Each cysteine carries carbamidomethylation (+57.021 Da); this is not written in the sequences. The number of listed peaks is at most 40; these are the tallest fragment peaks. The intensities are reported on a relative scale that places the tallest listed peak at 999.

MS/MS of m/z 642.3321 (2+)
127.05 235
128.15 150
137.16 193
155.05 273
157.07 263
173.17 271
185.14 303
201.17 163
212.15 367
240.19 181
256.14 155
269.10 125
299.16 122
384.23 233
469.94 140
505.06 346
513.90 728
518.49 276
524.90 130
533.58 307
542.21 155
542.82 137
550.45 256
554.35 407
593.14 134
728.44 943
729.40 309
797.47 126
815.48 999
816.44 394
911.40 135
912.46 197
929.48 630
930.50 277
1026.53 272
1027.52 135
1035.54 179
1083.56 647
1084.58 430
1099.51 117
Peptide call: VTGPNSSSGIQAR[Label:13C(6)15N(4)], probability 99%
Formula: C45[13C]6H88N14[15N]4O20
Calculated mass: 1282.6505 Da
Explained intensity: 70%
Backbone bonds with an ion: 10 of 12
From protein: FYN-binding protein 1 (FYB1, O15117)
Position in protein: 23-35
Precursor neutral mass: 1282.650 Da
Order not fixed by the main ion series: G9-I10
Fragment ions:
- y1, 185.14
- y2, 256.14
- y3, 384.23
- y5, 554.35
- y7, 728.44
- y8, 815.48
- y9, 929.48
- y10, 1026.53
- y10 2+, 513.90
- y11, 1083.56
- y11 2+, 542.21
- y12 2+, 593.14
- b2, 201.17
- b12, 1099.51
- y8-H2O, 797.47
- y9-H2O, 911.40
- y9-NH3, 912.46
- b3-H2O, 240.19
- a2, 173.17
- y7 isotope, 729.40
- y8 isotope, 816.44
- y9 isotope, 930.50
- y10 isotope, 1027.52
- y11 isotope, 1084.58

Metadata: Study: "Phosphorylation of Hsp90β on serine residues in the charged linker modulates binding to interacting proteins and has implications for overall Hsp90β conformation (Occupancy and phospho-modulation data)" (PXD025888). Organism(s): Homo sapiens. Note that the instrument was Orbitrap Fusion. Fragments were measured at unit resolution, so match them within 0.5 m/z.